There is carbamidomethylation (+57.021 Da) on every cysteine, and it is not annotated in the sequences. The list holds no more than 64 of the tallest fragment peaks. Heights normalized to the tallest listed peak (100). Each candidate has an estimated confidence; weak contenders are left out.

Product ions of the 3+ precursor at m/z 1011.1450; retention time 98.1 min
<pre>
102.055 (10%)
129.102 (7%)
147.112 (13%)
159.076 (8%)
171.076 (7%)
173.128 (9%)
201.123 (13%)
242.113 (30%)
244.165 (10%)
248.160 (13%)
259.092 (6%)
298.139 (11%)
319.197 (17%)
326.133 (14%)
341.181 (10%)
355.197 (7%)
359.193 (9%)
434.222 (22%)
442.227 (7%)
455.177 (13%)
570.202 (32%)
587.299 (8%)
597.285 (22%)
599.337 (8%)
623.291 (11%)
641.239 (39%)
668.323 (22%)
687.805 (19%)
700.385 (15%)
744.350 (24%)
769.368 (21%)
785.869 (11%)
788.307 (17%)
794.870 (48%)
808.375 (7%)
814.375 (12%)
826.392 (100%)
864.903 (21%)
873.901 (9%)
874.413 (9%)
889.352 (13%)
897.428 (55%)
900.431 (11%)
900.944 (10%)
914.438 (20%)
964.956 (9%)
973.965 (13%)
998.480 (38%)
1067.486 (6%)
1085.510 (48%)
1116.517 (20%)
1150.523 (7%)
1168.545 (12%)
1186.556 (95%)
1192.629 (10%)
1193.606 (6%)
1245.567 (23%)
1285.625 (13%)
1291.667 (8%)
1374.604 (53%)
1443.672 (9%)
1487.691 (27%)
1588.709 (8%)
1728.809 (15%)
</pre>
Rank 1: [Gln->pyro-Glu]-QDVEDAFTKVEEITGTVTSTAGTAYDATK
ID confidence: 0.99
Runners-up: none
Elemental formula: C130H203N31O52
Calculated mass: 3030.4193 Da
Mass error: -2.0 ppm
Matched intensity: 85%
Peaks accounted for: 147.112 [y1] | 248.160 [y2] | 319.197 [y3] | 434.222 [y4] | 597.285 [y5] | 668.323 [y6] | 769.368 [y7] | 826.392 [y8] | 897.428 [y9] | 998.480 [y10] | 1085.510 [y11] | 1186.556 [y12] | 1285.625 [y13] | 326.133 [b3] | 455.177 [b4] | 570.202 [b5] | 641.239 [b6] | 788.307 [b7] | 889.352 [b8] | 1116.517 [b10] | 1245.567 [b11] | 623.291 [b11(2+)] | 1374.604 [b12] | 687.805 [b12(2+)] | 1487.691 [b13] | 744.350 [b13(2+)] | 794.870 [b14(2+)] | 873.901 [b16(2+)] | 973.965 [b18(2+)] | 129.102 [y1-18] | 808.375 [y8-18] | 1067.486 [y11-18] | 1168.545 [y12-18] | 785.869 [b14-18(2+)] | 814.375 [b15-18(2+)] | 1728.809 [b16-18] | 864.903 [b16-18(2+)] | 914.438 [b17-18(2+)] | 964.956 [b18-18(2+)] | 298.139 [a3] | 159.076 [int(TG)] | 173.128 [int(TV-28)] | 201.123 [int(TV)] | 259.092 [int(EE)] | 359.193 [int(TGTV)] | 102.055 [imm(E)]

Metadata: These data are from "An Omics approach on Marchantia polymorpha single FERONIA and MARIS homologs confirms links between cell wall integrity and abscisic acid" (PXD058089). Sample: Marchantia polymorpha. The sample: run type: fraction series; material: thallus with rhizoids; pooled conditions: Tak-1, Tak-2, Mpfer-1, Mpmri-1; extract: strong cation exchange fractionation; fraction: SCX fraction 5. Digestion: trypsin. Data were collected with HCD fragmentation on Q Exactive Plus.